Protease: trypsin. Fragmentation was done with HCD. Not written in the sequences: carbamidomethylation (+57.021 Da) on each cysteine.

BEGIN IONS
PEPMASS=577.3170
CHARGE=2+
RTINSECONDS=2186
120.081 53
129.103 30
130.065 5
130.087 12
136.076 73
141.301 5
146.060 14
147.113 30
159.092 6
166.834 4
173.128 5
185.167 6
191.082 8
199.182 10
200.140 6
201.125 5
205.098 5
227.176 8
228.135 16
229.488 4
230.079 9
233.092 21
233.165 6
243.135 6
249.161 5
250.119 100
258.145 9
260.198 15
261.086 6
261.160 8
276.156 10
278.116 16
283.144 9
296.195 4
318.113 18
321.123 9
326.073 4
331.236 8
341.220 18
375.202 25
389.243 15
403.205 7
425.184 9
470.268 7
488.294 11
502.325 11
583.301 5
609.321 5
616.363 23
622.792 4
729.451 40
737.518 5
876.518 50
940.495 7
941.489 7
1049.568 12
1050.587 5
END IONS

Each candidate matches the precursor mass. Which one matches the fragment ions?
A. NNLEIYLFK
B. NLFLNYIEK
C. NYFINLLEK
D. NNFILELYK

Candidate C. The counts of b and y ions that match are 1 for A, 6 for B, 9 for C and 1 for D.

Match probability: 99%
Fragment matches: [(147.113, "y1"), (276.156, "y2"), (389.243, "y3"), (502.325, "y4"), (616.363, "y5"), (729.451, "y6"), (876.518, "y7"), (278.116, "b2"), (425.184, "b3"), (129.103, "y1-H2O"), (130.087, "y1-NH3"), (258.145, "y2-H2O"), (261.086, "b2-NH3"), (250.119, "a2"), (199.182, "int LL-CO"), (200.140, "int IN-CO"), (227.176, "int LL"), (228.135, "int IN"), (233.165, "int FI-CO"), (243.135, "int LE"), (261.160, "int FI"), (341.220, "int INL"), (375.202, "int FIN"), (120.081, "F immonium"), (136.076, "Y immonium")]